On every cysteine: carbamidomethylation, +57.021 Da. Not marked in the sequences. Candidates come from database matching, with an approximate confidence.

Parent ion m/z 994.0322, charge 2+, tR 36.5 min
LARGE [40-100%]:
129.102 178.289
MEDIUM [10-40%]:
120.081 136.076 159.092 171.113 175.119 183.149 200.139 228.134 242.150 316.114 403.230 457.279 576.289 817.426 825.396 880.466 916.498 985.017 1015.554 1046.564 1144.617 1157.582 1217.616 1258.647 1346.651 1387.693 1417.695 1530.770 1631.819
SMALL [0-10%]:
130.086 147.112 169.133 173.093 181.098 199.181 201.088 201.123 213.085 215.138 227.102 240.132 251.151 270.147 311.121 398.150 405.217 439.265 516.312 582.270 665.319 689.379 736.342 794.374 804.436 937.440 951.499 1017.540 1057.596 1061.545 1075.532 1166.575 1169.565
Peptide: NIKTIAECLADELINAAK
Match confidence: very high
Precursor error: +2.1 ppm | Share of listed intensity explained: 34% | Backbone bonds with an ion: 10 of 17 | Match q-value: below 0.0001 | Protein match: Small ribosomal subunit protein uS7 (Rps5, P97461) | Observed mass: 1986.050 Da | Order not fixed by the main ion series: N1-I2, L9-L13, N15-A17
Labelled peaks: 129.102 = y(1)-18, 130.086 = y(1)-17, 147.112 = y(1), 200.139 = a(2), 201.123 = y(2)-17, 228.134 = b(2), 316.114 = int. ADE, 403.230 = y(4), 439.265 = b(4)-18, 457.279 = b(4), 516.312 = y(5), 665.319 = y(12)-17^2, 880.466 = y(16)^2, 985.017 = prec-18^2, 1057.596 = y(10), 1217.616 = y(11), 1346.651 = y(12), 1417.695 = y(13), 1530.770 = y(14), 1631.819 = y(15)

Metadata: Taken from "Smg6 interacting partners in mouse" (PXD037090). Species: Mus musculus. The sample: material: chromatoid body from testis; genotype: Smg6 germ-cell conditional knockout (Ngn3-Cre); extract: DDX4 immunoprecipitation (chromatoid body isolation). The protease used was trypsin. Note that the data were acquired on LTQ Orbitrap Elite with HCD fragmentation.